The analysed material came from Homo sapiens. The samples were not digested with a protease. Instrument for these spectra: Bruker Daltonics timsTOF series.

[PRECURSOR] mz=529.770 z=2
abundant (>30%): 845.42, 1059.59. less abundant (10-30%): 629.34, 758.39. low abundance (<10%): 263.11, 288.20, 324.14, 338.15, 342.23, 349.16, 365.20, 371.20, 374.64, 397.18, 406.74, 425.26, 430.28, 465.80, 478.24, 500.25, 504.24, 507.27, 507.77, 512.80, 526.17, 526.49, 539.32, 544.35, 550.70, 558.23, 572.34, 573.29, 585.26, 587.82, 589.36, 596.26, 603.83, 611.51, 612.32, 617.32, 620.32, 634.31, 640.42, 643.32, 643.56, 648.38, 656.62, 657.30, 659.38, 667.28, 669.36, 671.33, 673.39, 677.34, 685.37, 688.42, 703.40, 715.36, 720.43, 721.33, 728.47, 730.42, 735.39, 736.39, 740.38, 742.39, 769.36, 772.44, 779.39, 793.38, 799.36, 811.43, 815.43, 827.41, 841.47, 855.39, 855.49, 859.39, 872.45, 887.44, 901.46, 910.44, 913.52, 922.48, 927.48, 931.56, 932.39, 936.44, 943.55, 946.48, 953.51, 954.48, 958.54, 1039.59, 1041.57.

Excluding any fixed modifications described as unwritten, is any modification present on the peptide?
No modification to report.

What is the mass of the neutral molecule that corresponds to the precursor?
Multiplying (m/z − 1.00728) by 2 gives a neutral mass of 1057.525 Da.

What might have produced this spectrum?
1) NVSEGFHLR [99%]

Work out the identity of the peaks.
288.20,y2
425.26,y3
572.34,y4
629.34,y5
758.39,y6
845.42,y7
612.32,y5-NH3
740.38,y6-H2O
371.20,y6-NH3²⁺
827.41,y7-H2O
927.48,y8-NH3